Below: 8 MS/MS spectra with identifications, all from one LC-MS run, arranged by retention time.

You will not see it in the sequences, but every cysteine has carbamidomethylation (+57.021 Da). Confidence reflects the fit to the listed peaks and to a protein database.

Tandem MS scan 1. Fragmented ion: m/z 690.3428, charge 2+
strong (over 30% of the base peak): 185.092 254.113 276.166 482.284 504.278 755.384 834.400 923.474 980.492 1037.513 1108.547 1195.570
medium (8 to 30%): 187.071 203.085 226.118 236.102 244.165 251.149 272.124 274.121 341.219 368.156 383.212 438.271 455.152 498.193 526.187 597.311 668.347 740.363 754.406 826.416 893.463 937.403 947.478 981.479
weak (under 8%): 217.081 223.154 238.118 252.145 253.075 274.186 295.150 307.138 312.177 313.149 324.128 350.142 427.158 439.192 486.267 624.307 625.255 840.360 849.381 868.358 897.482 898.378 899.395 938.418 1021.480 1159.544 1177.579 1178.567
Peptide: SPSAGGPASADVAHR (90%)
Modifications: none
Formula: C56H90N20O21
Peak identities: 185.092 [b2], 187.071 [int. AD], 226.118 [int. GPA], 254.113 [b3-H2O], 272.124 [b3], 295.150 [y2-NH3], 312.177 [y2], 313.149 [int. PSAG], 383.212 [y3], 439.192 [b6-H2O], 482.284 [y4], 597.311 [y5], 668.347 [y6], 755.384 [y7], 826.416 [y8], 898.378 [b11], 923.474 [y9], 980.492 [y10], 1037.513 [y11], 1108.547 [y12], 1177.579 [y13-H2O], 1178.567 [y13-NH3], 1195.570 [y13]

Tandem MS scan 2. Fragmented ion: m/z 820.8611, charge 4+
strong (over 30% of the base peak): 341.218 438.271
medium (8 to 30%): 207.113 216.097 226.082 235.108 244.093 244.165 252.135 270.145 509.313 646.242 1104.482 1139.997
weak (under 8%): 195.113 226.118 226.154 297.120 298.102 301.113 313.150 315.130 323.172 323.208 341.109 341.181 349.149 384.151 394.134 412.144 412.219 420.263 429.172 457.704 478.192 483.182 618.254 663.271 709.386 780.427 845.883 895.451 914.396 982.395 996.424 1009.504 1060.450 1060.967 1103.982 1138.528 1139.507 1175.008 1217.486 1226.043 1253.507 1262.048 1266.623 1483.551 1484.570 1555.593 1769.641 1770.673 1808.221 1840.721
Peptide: YANEGGAPATAASGAADDGHDDKENDAAEAPPPK (99%)
Modifications: none
Formula: C135H202N40O56
Peak identities: 195.113 [int. PP], 207.113 [a2], 216.097 [int. ASG], 226.082 [int. NE-H2O], 226.118 [int. GAP], 226.154 [y2-H2O], 235.108 [b2], 244.093 [int. NE], 244.165 [y2], 252.135 [int. PAT-H2O], 270.145 [int. PAT], 297.120 [int. ANE-H2O], 301.113 [int. NEG], 315.130 [int. ANE], 323.208 [y3-H2O], 341.181 [int. APAT], 341.218 [y3], 349.149 [b3], 412.219 [int. PATAA], 420.263 [y4-H2O], 438.271 [y4], 478.192 [b4], 509.313 [y5], 646.242 [b7-NH3], 663.271 [b7], 709.386 [y7], 780.427 [y8], 845.883 [y16++], 895.451 [y9], 914.396 [b10-H2O], 996.424 [y19++], 1009.504 [y10], 1060.450 [y21++], 1103.982 [y22++], 1138.528 [y11], 1139.507 [y23++], 1175.008 [y24++], 1266.623 [y12]

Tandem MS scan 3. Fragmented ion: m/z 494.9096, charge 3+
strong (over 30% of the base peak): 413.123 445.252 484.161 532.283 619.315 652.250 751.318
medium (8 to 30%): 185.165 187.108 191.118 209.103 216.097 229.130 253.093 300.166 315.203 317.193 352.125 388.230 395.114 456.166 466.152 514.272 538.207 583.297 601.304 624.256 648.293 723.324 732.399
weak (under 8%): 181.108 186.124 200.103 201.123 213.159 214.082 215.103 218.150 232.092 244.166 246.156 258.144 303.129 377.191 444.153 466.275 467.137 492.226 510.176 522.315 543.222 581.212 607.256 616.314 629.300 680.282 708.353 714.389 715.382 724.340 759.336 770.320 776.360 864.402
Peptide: CDHAPAVLSSGAAAR (99%)
Modifications: only the fixed ones
Formula: C60H99N21O21S
Peak identities: 181.108 [int. HA-CO], 185.165 [int. VL-CO], 200.103 [int. GAA], 201.123 [int. LS], 209.103 [int. HA], 213.159 [int. VL], 214.082 [int. SSG-H2O], 216.097 [int. SGA], 229.130 [y2-NH3], 232.092 [int. SSG], 246.156 [y2], 253.093 [int. DH], 300.166 [y3-NH3], 303.129 [int. SSGA], 317.193 [y3], 377.191 [int. HAPA], 388.230 [y4], 395.114 [b3-H2O], 413.123 [b3], 445.252 [y5], 456.166 [a4], 466.152 [b4-H2O], 484.161 [b4], 514.272 [y6-H2O], 532.283 [y6], 581.212 [b5], 601.304 [y7-H2O], 619.315 [y7], 624.256 [a6], 652.250 [b6], 714.389 [y8-H2O], 723.324 [a7], 732.399 [y8], 751.318 [b7], 864.402 [b8]

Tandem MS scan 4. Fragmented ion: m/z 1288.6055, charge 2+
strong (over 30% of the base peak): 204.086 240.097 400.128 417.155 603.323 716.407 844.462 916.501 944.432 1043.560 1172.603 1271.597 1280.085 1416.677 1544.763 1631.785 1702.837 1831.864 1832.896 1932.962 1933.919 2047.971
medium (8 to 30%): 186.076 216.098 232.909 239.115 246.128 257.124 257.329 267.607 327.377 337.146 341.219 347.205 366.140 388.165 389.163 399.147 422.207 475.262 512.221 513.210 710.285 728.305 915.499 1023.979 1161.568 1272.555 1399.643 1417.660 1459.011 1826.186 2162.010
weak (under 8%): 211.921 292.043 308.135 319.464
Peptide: QQCINTEASKEDEGAAQLQQTAR (99%)
Modifications: only the fixed ones
Formula: C102H170N34O42S
Peak identities: 216.098 [int. NT], 239.115 [b2-H2O], 240.097 [b2-NH3], 257.124 [b2], 347.205 [y3], 388.165 [int. CIN], 389.163 [a3], 399.147 [b3-H2O], 400.128 [b3-NH3], 417.155 [b3], 475.262 [y4], 512.221 [b4-H2O], 513.210 [b4-NH3], 603.323 [y5], 716.407 [y6], 728.305 [b6-NH3], 844.462 [y7], 915.499 [y8], 1023.979 [y19++], 1043.560 [y10], 1172.603 [y11], 1272.555 [b11-NH3], 1280.085 [p-NH3++], 1399.643 [y13-NH3], 1416.677 [y13], 1544.763 [y14], 1631.785 [y15], 1702.837 [y16], 1831.864 [y17], 1932.962 [y18]

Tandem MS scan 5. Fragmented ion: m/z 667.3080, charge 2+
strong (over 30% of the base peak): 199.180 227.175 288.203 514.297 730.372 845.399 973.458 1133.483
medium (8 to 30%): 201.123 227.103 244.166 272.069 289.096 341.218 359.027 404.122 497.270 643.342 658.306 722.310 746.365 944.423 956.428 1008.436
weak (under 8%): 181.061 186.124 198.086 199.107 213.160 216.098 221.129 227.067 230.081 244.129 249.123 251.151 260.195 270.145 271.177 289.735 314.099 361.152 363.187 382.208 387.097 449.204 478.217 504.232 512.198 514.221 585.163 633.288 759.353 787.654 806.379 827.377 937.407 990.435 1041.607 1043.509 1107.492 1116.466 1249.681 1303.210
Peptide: SLCQDSEPEIR (99%)
Modifications: only the fixed ones
Formula: C53H88N16O22S
Peak identities: 199.107 [int. EP-CO], 201.123 [b2], 227.103 [int. EP], 271.177 [y2-NH3], 288.203 [y2], 289.096 [int. CQ], 361.152 [b3], 404.122 [int. CQD], 497.270 [y4-NH3], 514.297 [y4], 643.342 [y5], 658.306 [p-H2O++], 730.372 [y6], 845.399 [y7], 956.428 [y8-NH3], 973.458 [y8], 1116.466 [y9-NH3], 1133.483 [y9]

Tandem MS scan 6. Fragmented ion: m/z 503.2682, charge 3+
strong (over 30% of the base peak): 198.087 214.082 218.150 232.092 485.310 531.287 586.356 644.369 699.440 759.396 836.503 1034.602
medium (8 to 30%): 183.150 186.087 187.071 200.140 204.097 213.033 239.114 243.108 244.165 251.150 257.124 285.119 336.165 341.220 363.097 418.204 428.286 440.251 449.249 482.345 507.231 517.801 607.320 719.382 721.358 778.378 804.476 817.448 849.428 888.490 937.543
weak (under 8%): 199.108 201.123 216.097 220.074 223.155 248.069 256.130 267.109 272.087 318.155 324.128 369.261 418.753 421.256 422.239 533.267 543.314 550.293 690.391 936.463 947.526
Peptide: SGSAGNPTHLTGPLAK (99%)
Modifications: none
Formula: C64H106N20O22
Peak identities: 198.087 [int. GSA-H2O], 199.108 [int. PT], 200.140 [y2-H2O], 201.123 [y2-NH3], 204.097 [a3], 214.082 [b3-H2O], 216.097 [int. GSA], 218.150 [y2], 223.155 [int. HL-CO], 232.092 [b3], 239.114 [int. TH], 243.108 [int. AGN], 251.150 [int. HL], 256.130 [int. TGP], 285.119 [b4-H2O], 318.155 [int. PTH-H2O], 336.165 [int. PTH], 341.220 [y7-H2O++], 418.753 [y8++], 428.286 [y4], 449.249 [int. PTHL], 485.310 [y5], 517.801 [y10++], 586.356 [y6], 607.320 [int. PTHLTG], 699.440 [y7], 836.503 [y8], 937.543 [y9], 1034.602 [y10]

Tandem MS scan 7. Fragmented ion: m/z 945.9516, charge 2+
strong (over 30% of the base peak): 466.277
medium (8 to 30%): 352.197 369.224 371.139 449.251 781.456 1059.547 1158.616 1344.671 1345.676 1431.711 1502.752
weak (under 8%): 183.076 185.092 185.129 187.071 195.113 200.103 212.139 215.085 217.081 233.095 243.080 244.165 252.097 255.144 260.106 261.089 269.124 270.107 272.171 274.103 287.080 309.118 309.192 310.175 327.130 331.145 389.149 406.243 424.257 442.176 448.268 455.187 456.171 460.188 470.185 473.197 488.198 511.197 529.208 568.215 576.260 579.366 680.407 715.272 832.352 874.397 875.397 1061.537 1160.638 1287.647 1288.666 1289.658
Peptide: EMQASGEVDYTTIPPPR (99%)
Modifications: none
Formula: C81H127N21O29S
Peak identities: 187.071 [int. GE], 195.113 [int. PP], 200.103 [int. QA], 233.095 [a2], 243.080 [b2-H2O], 255.144 [y2-NH3], 260.106 [int. MQ], 261.089 [b2], 272.171 [y2], 274.103 [int. SGE], 331.145 [int. MQA], 352.197 [y3-NH3], 369.224 [y3], 371.139 [b3-H2O], 389.149 [b3], 442.176 [b4-H2O], 448.268 [y4-H2O], 449.251 [y4-NH3], 460.188 [b4], 466.277 [y4], 529.208 [b5-H2O], 579.366 [y5], 680.407 [y6], 715.272 [b7-H2O], 781.456 [y7], 832.352 [b8], 1059.547 [y9], 1158.616 [y10], 1287.647 [y11], 1344.671 [y12], 1345.676 [y12 M+1], 1431.711 [y13], 1502.752 [y14]

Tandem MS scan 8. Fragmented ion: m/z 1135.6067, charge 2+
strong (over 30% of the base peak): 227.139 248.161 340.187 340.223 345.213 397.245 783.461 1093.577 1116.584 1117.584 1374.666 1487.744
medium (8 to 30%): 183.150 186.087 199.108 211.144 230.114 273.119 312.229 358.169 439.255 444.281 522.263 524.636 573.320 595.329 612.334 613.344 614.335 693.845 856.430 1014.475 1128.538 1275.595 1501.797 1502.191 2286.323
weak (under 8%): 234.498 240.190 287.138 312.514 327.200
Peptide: AGTLSTTGHSTNFVLPIEVPTK (90%)
Modifications: none
Formula: C101H164N26O33
Peak identities: 230.114 [b3], 248.161 [y2], 327.200 [y3-H2O], 340.187 [int. PIE], 345.213 [y3], 439.255 [int. PIEV], 444.281 [y4], 573.320 [y5], 783.461 [y7], 1014.475 [b11], 1128.538 [b12], 1275.595 [b13], 1374.666 [b14], 1487.744 [b15]

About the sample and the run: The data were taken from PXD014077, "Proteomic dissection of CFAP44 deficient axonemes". This one is from Leishmania mexicana MHOM/GT/2001/U1103. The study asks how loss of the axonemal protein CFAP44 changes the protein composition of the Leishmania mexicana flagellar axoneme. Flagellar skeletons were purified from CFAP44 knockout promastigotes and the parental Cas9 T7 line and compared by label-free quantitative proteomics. Sample conditions: strain: MHOM/GT/2001/U1103 Cas9 T7; material: flagellar skeletons (axonemes) of promastigotes; genotype: parental (Cas9 T7); extract: detergent- and salt-insoluble flagellar skeleton fraction. For digestion, trypsin was used. Run on Q Exactive, fragmented with HCD.